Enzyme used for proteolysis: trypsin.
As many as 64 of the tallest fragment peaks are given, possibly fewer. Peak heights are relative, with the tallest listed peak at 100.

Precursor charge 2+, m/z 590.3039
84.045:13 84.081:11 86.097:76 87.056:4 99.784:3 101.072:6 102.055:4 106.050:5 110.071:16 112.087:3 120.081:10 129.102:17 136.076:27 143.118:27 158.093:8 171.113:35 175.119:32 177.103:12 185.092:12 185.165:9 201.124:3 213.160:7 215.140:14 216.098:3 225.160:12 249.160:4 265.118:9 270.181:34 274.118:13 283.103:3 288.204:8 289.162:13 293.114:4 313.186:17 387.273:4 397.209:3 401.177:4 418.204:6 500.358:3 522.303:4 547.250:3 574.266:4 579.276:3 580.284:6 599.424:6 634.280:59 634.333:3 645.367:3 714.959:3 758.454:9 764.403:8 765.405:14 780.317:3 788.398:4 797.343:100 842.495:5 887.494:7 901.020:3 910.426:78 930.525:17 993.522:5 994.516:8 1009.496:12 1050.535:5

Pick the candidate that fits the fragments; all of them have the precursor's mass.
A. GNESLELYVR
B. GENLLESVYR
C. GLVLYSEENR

Choice C, GLVLYSEENR.

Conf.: very strong, 99%
Annotated peaks: 84.05 [Imm-E-H2O]; 86.10 [Imm-L/I]; 87.06 [Imm-N]; 102.06 [Imm-E]; 112.09 [Imm-R-NH3]; 136.08 [Imm-Y]; 143.12 [a2]; 158.09 [y1-NH3]; 171.11 [b2]; 175.12 [y1]; 185.17 [int(LV-CO)]; 213.16 [int(LV)]; 270.18 [b3]; 289.16 [y2]; 401.18 [y3-NH3]; 418.20 [y3]; 547.25 [y4]; 634.28 [y5]; 780.32 [y6-NH3]; 797.34 [y6]; 910.43 [y7]; 1009.50 [y8]